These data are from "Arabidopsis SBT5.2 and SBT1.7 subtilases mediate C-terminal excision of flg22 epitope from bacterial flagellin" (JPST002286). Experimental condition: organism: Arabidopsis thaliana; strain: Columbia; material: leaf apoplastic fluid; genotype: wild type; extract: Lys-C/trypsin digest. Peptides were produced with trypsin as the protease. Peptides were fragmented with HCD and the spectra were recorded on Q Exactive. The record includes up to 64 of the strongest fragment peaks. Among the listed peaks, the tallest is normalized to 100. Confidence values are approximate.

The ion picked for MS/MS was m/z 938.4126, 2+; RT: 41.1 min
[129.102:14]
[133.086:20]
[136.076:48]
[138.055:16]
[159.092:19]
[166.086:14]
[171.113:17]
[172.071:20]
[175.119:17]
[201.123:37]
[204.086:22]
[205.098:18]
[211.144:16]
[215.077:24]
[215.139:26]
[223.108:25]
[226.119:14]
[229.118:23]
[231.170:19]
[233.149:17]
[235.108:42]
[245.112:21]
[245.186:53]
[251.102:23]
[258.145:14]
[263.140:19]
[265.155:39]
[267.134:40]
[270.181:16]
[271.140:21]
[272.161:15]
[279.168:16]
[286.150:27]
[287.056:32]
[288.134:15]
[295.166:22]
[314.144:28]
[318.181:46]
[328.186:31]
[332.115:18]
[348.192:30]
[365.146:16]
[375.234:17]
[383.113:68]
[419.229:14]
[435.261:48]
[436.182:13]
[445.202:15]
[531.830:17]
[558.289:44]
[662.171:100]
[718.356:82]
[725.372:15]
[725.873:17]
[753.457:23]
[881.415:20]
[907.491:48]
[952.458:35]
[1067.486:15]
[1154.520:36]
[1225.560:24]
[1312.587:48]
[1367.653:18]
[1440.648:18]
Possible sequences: {"SYNAQSASDAYPMDISR": 0.99}
Elemental formula: C78H118N22O30S
Calculated mass: 1874.8105 Da
Error: +0.1 ppm
Bonds covered: 12 of 16
Order not fixed by the main ion series: S1-Y2, P12-D14, I15-S16
Fragment annotation:
[129.102:14] [none]
[133.086:20] [none]
[136.076:48] [Y immonium]
[138.055:16] [none]
[159.092:19] [none]
[166.086:14] [none]
[171.113:17] [none]
[172.071:20] [none]
[175.119:17] [y1]
[201.123:37] [none]
[204.086:22] [none]
[205.098:18] [none]
[211.144:16] [none]
[215.077:24] [none]
[215.139:26] [none]
[223.108:25] [a2]
[226.119:14] [none]
[229.118:23] [none]
[231.170:19] [none]
[233.149:17] [none]
[235.108:42] [none]
[245.112:21] [none]
[245.186:53] [none]
[251.102:23] [b2]
[258.145:14] [none]
[263.140:19] [none]
[265.155:39] [none]
[267.134:40] [none]
[270.181:16] [none]
[271.140:21] [none]
[272.161:15] [none]
[279.168:16] [none]
[286.150:27] [none]
[287.056:32] [none]
[288.134:15] [none]
[295.166:22] [none]
[314.144:28] [internal-NAQ]
[318.181:46] [none]
[328.186:31] [none]
[332.115:18] [none]
[348.192:30] [none]
[365.146:16] [b3]
[375.234:17] [y3]
[383.113:68] [none]
[419.229:14] [none]
[435.261:48] [none]
[436.182:13] [b4]
[445.202:15] [none]
[531.830:17] [none]
[558.289:44] [none]
[662.171:100] [none]
[718.356:82] [y6]
[725.372:15] [none]
[725.873:17] [none]
[753.457:23] [none]
[881.415:20] [y7]
[907.491:48] [none]
[952.458:35] [y8]
[1067.486:15] [y9]
[1154.520:36] [y10]
[1225.560:24] [y11]
[1312.587:48] [y12]
[1367.653:18] [none]
[1440.648:18] [y13]